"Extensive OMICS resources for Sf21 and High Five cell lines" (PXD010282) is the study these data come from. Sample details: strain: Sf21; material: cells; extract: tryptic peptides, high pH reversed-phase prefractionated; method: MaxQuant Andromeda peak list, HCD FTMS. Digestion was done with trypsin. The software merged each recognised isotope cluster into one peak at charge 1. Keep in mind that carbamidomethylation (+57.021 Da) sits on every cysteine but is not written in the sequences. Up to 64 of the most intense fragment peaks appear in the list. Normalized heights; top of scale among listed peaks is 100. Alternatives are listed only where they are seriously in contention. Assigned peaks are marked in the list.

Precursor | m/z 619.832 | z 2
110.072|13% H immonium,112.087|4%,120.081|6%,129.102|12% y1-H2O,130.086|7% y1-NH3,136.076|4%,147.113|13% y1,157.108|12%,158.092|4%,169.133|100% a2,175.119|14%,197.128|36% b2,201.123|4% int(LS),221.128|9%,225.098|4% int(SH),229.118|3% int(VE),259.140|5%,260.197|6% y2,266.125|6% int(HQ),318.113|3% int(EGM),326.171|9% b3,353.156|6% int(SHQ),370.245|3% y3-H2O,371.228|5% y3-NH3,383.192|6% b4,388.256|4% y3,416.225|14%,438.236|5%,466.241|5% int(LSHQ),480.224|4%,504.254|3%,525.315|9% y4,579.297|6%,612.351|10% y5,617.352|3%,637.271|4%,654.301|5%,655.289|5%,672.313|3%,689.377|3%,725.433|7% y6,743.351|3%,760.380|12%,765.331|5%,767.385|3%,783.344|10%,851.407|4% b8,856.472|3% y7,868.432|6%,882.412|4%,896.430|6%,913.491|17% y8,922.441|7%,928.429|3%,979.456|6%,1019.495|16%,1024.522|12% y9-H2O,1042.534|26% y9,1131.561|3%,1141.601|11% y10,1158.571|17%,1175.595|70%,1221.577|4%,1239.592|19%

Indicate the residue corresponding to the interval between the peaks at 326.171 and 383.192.
The gap equals 57.021 and corresponds to glycine (G), which has a residue mass of 57.021.

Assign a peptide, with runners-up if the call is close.
PVEGMLSHQLK [99%]

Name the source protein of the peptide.
Proliferation-associated protein 2G4 (LOC118268095, A0A2H1WJA6, Spodoptera frugiperda), residues 177 to 187; it is shared, with other genes numbering 1.

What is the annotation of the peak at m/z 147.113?
m/z 147.113 is assigned as y1, that is, the last residue (K), charge 1+.

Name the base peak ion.
The signal at m/z 169.133 corresponds to a2, namely the first 2 residues (PV), charge 1+, minus CO.